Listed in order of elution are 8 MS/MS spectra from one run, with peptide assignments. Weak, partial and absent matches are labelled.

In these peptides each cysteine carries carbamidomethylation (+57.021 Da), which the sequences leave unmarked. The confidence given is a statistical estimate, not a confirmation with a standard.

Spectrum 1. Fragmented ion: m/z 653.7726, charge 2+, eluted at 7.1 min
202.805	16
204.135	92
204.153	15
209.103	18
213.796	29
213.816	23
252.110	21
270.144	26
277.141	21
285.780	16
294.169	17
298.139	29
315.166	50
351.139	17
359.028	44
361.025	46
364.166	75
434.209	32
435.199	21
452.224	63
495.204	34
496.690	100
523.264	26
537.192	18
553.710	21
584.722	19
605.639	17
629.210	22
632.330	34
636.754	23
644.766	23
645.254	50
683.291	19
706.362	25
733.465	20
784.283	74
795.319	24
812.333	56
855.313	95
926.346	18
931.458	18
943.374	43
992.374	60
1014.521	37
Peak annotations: 204.135 -> y2 +GK, 364.166 -> y3 +C, 495.204 -> y4 +M, 784.283 -> y6 +CE, 855.313 -> y7 +A, 992.374 -> y8 +H, 496.690 -> y8++, 553.710 -> y9++ +N, 315.166 -> b2 +K(lac)N, 452.224 -> b3 +H, 523.264 -> b4 +A, 683.291 -> b5 +C, 812.333 -> b6 +E, 943.374 -> b7 +M, 298.139 -> b2-NH3, 434.209 -> b3-H2O, 435.199 -> b3-NH3, 926.346 -> b7-NH3, 644.766 -> precursor-H2O++, 645.254 -> precursor-NH3++, 209.103 -> internal-HA, 252.110 -> internal-NH
ID: K(lac)NHACEMCGK, 90%
Modifications: lactylation on K1
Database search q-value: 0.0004

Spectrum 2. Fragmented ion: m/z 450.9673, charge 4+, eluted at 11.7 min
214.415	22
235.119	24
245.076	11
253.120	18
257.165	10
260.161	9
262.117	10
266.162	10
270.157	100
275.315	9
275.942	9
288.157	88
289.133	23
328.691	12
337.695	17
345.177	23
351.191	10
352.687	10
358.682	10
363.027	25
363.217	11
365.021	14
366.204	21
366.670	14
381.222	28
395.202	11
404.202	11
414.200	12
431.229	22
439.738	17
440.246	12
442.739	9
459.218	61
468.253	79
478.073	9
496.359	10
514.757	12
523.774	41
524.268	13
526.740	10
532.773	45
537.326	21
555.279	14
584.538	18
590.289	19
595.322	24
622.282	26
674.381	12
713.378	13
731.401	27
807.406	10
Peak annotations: 381.222 -> y3 +PHK, 537.326 -> y4 +R, 674.381 -> y5 +H, 337.695 -> y5++, 731.401 -> y6 +G, 366.204 -> y6++, 439.738 -> y7++ +F, 468.253 -> y8++ +G, 532.773 -> y9++ +E, 590.289 -> y10++ +D, 288.157 -> b2 +SK(lac), 345.177 -> b3 +G, 459.218 -> b4 +N, 622.282 -> b5 +Y, 266.162 -> y2-H2O, 431.229 -> y7-NH3++, 523.774 -> y9-H2O++, 524.268 -> y9-NH3++, 260.161 -> a2, 235.119 -> internal-PH, 245.076 -> internal-DE, 262.117 -> internal-GFG, 351.191 -> internal-GHR
ID: SK(lac)GNYDEGFGHRPHK, 60%

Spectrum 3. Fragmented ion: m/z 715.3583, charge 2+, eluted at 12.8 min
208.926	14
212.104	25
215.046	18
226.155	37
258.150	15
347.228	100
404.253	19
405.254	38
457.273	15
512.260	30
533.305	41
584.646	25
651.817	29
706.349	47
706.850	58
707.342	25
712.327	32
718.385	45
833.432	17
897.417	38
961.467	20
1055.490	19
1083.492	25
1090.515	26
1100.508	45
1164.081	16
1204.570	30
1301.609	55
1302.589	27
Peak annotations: 347.228 -> y2 +K(lac)K, 533.305 -> y3 +W, 718.385 -> y5 +GQ, 961.467 -> y8 +GAD, 1090.515 -> y9 +E, 1204.570 -> y10 +N, 1301.609 -> y11 +P, 226.155 -> b2 +KP, 712.327 -> b7, 897.417 -> b9 +GQ, 1083.492 -> b10 +W, 1055.490 -> a10, 706.349 -> precursor-H2O++, 706.850 -> precursor-NH3++, 212.104 -> internal-PN
ID: KPNEGADGQWK(lac)K, 70%

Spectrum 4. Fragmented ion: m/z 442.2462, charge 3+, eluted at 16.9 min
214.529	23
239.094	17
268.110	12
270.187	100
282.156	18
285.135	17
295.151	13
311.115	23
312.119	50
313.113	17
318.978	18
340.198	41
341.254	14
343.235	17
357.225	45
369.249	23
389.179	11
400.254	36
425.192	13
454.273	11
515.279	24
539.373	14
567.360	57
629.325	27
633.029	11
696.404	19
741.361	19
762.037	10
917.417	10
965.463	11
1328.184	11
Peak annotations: 343.235 -> y3 +PVK, 400.254 -> y4 +G, 515.279 -> y5 +D, 629.325 -> y6 +N, 357.225 -> b2 +K(lac)R, 454.273 -> b3 +P, 567.360 -> b4 +L, 696.404 -> b5 +E, 340.198 -> b2-NH3, 965.463 -> b8-NH3
ID: K(lac)RPLENDGPVK, 75%

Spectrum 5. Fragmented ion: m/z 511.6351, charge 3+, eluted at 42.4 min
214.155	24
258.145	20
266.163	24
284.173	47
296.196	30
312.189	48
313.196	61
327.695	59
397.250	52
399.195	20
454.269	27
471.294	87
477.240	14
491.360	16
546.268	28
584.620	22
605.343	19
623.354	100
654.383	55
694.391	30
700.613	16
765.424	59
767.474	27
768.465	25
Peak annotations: 284.173 -> y2 +HK, 397.250 -> y3 +L, 623.354 -> y5 +PE, 694.391 -> y6 +A, 765.424 -> y7 +A, 258.145 -> b2 +KE, 454.269 -> b4 +PV, 654.383 -> b5 +K(lac), 327.695 -> b5++, 767.474 -> b6 +I, 266.163 -> y2-H2O, 605.343 -> y5-H2O
ID: KEPVK(lac)IAAPELHK selected as M+1, 90%
Modifications: lactylation on K5
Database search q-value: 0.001
From protein: Proline-rich protein PRCC (PRCC, Q92733)
Taxon: Homo sapiens

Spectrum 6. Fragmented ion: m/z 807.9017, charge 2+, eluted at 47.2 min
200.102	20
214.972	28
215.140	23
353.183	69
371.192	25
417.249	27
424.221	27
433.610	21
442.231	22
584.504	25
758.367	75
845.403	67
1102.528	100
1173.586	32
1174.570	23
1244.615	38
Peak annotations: 417.249 -> y3 +LER, 758.367 -> y6 +PED, 845.403 -> y7 +S, 1102.528 -> y9 +GK(lac), 1173.586 -> y10 +A, 1244.615 -> y11 +A, 371.192 -> b3 +ELQ, 442.231 -> b4 +A, 353.183 -> b3-H2O, 424.221 -> b4-H2O, 215.140 -> a2, 200.102 -> internal-QA
ID: ELQAAGK(lac)SPEDLER, 40%

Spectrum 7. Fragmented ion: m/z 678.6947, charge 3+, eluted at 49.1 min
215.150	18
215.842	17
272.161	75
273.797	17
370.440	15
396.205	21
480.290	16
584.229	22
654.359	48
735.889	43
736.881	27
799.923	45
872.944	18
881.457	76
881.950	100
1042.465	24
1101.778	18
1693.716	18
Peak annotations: 654.359 -> y13++, 735.889 -> y14++ +Y, 799.923 -> y15++ +Q, 272.161 -> b2 +AK(lac), 881.457 -> b16++, 872.944 -> b16-NH3++
ID: AK(lac)YQYGGLNSGRPVTPPR selected as M+1, 40%

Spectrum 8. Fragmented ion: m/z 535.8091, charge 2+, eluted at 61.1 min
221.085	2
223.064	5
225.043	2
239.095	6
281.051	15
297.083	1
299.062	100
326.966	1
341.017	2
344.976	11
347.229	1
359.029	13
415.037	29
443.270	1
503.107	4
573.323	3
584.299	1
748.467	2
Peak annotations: 347.229 -> y2 +K(lac)K, 573.323 -> y4 +PE
ID: VDLGLPEK(lac)K, 25%; alternatively VDLGLPEKK(lac), 10%

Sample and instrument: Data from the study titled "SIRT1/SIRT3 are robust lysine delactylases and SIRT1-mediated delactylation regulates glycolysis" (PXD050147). The sample analysed here came from Homo sapiens. The study asks whether the sirtuins SIRT1 and SIRT3 remove lysine lactylation (Kla) and which proteins they target. Proteins from wild-type, SIRT1 knockout and SIRT3 knockout HepG2 cells were digested, and lactylated or acetylated peptides were enriched with pan-specific antibodies and quantified. Recorded for this sample: strain: HepG2; material: cells; health: hepatoblastoma; genotype: SIRT1 knockout; extract: lysine lactylation peptide enrichment (pan anti-Kla). Enzyme used for proteolysis: trypsin. Measured on Q Exactive HF (HCD).